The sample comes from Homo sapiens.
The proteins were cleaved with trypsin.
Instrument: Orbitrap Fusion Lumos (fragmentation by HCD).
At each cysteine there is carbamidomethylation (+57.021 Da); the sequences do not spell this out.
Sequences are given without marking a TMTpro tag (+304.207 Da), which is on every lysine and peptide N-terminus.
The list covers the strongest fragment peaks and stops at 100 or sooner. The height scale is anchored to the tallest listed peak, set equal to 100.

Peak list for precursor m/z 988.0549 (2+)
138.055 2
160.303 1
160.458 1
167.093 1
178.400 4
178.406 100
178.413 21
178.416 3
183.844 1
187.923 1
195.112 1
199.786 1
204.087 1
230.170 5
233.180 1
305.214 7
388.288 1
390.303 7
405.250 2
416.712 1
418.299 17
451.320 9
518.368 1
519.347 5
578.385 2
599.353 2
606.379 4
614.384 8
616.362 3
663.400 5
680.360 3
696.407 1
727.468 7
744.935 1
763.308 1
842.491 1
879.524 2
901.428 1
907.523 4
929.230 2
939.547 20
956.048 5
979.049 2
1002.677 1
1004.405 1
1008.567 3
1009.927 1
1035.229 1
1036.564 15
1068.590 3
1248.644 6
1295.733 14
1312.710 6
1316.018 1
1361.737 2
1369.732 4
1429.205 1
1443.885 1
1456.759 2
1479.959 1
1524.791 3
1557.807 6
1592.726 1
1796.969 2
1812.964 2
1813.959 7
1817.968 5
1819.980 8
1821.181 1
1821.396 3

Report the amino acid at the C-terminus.
Lysine (K)

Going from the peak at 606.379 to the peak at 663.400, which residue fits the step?
The gap amounts to 57.021; the matching residue is glycine (G) at residue mass 57.021.

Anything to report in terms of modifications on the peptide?
Modifications to report: none.

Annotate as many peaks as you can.
939.547 [y5]; 418.299 [b1]; 1036.564 [b7]; 451.320 [y1]; 614.384 [y2]; 727.468 [y3]; 305.214 [tag ion]; 390.303 [a1]; 1248.644 [b9]; 1312.710 [y8]; 1557.807 [y11]; 519.347 [b2]; 663.400 [b4]; 1369.732 [y9]; 907.523 [b6]; 606.379 [b3]; 1068.590 [y6]; 1524.791 [b11]; 1008.567 [a7]; 1361.737 [b10]; 979.049 [precursor-H2O++]; 879.524 [a6]; 578.385 [a3]; 1456.759 [y10]; 842.491 [y4]

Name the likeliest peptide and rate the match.
- ITSGPFEPDLYK - 99%

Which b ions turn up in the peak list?
b1, b2, b3, b4, b6, b7, b9, b10 and b11.

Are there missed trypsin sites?
No.

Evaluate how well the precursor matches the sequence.
-0.3 ppm, based on a calculated m/z of 988.0552.